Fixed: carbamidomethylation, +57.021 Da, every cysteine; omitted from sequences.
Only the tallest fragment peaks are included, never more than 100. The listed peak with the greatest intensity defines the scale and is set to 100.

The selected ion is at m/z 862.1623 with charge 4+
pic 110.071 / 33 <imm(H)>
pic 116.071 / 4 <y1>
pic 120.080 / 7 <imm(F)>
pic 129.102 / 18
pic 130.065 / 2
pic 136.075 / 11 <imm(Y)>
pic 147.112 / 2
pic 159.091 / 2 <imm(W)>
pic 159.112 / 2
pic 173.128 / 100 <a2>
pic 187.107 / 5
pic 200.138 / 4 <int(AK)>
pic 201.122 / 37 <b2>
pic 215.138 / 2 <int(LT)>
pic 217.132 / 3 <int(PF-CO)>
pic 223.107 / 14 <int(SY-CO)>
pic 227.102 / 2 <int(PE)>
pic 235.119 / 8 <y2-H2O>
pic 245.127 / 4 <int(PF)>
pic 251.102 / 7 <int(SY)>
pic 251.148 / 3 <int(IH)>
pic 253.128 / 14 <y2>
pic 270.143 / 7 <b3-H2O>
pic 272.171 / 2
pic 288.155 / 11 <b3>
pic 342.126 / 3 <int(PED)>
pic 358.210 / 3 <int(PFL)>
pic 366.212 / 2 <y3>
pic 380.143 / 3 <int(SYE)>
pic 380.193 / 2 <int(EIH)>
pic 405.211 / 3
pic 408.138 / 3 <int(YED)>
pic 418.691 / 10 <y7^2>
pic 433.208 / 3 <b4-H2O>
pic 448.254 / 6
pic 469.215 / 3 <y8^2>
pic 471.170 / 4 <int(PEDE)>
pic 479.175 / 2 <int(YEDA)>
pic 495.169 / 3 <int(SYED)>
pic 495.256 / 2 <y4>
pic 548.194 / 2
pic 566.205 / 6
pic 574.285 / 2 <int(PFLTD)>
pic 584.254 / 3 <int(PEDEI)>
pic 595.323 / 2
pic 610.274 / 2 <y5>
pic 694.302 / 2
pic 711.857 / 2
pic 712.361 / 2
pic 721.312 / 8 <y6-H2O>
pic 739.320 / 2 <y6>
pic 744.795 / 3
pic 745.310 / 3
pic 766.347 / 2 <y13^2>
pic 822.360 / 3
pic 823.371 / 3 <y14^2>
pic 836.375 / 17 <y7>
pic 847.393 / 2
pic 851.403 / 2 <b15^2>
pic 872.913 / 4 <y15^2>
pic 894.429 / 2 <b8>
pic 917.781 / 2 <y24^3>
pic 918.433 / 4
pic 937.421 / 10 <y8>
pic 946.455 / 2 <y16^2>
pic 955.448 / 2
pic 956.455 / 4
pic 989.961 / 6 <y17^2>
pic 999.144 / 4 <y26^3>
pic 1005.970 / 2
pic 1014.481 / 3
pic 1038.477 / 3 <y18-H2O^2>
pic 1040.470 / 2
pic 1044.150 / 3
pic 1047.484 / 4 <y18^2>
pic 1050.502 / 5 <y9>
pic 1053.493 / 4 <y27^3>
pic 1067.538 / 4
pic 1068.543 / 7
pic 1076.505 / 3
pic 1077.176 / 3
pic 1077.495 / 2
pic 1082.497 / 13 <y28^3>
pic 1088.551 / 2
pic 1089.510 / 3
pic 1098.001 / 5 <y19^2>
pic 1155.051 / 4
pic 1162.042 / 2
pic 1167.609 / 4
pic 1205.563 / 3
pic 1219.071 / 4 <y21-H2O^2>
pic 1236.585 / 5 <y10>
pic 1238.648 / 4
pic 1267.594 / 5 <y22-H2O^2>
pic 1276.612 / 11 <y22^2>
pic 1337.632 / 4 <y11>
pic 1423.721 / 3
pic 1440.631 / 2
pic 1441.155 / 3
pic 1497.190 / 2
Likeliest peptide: SLSYEDAKPFLTDSFVNGHTWITPEDEIHP
Conf.: high
Precursor error: +1.5 ppm | Backbone bonds with an ion: 23 of 29 | Protein: Pectinesterase (AXG93_1154s1860, A0A176WRJ2) | Position in protein: 384-413 | Species: Marchantia polymorpha | Residues the ladder does not order: S1-L2, E5-D6, A7-K8, P9-L11, G18-H19

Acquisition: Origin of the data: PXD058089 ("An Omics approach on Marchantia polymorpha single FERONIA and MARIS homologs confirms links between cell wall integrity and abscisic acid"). The sample comes from Marchantia polymorpha. Sample details: run type: fraction series; material: thallus with rhizoids; pooled conditions: Tak-1, Tak-2, Mpfer-1, Mpmri-1; extract: strong cation exchange fractionation; fraction: SCX fraction 8. The sample was digested using trypsin. These are HCD spectra acquired on Q Exactive Plus.